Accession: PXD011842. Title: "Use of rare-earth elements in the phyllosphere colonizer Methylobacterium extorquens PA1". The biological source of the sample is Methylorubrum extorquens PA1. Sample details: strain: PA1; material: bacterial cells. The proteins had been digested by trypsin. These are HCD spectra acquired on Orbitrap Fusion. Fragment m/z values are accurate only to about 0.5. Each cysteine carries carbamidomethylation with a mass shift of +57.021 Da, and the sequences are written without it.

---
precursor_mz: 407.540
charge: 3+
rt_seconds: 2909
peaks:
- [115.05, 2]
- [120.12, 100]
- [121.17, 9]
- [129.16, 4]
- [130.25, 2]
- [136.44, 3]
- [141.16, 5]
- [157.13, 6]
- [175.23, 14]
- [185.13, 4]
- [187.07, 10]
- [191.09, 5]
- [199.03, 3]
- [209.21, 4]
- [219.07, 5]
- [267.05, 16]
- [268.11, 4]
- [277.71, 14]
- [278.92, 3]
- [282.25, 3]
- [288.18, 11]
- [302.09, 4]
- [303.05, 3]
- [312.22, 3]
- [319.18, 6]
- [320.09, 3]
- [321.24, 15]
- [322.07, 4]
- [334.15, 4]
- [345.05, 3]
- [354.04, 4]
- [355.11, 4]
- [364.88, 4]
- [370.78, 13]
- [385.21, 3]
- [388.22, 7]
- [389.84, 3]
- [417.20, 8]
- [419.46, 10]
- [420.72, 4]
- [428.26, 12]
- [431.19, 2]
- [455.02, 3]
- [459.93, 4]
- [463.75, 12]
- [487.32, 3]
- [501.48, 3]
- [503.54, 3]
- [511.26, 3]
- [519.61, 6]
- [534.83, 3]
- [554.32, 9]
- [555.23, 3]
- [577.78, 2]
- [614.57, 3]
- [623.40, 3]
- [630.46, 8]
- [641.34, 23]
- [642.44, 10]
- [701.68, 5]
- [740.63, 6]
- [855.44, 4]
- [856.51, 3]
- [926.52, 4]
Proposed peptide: FFADVSHELR [0.99]
Formula: C56H81N15O16
Identified fragments: [(120.12, "Imm-F"), (641.34, "y5"), (321.24, "y5^2+"), (175.23, "y1"), (277.71, "y4^2+"), (370.78, "y6^2+"), (463.75, "y8^2+"), (428.26, "y7^2+"), (288.18, "y2"), (419.46, "y7-H2O^2+"), (642.44, "y5 isotope"), (554.32, "y4"), (417.20, "y3"), (157.13, "y1-H2O"), (926.52, "y8"), (334.15, "b6^2+"), (855.44, "y7"), (555.23, "y4 isotope")]